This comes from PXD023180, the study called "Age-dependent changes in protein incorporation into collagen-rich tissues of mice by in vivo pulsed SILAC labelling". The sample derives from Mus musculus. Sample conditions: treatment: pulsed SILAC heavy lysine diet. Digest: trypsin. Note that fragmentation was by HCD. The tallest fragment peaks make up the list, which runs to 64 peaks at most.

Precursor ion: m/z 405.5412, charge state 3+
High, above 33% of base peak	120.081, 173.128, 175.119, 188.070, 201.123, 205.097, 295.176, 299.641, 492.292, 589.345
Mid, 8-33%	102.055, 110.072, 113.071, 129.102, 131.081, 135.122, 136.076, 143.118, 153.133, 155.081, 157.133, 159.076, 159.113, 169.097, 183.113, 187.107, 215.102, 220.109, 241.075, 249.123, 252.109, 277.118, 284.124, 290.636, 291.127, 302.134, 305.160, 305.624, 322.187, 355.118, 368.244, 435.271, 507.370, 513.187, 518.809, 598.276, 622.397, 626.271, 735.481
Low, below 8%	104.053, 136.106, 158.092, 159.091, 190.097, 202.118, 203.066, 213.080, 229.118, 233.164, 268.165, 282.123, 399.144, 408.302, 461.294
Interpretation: TC(+57.02)HNLPGLFR [confident, 99%]
Calculated monoisotopic mass: 1213.6026 Da; Precursor error: -0.7 ppm; Explained intensity: 36%; Precursor neutral mass: 1213.602 Da; Specificity: one end was not made by the enzyme
Annotated peaks:
y1: 175.119
y2: 322.187
y3: 435.271
y4: 492.292
y5: 589.345
y5^2: 295.176
b3: 399.144
b4: 513.187
b5: 626.271
y1-NH3: 158.092
y2-NH3: 305.160
a5: 598.276
int LPG: 268.165
imm. H: 110.072
imm. F: 120.081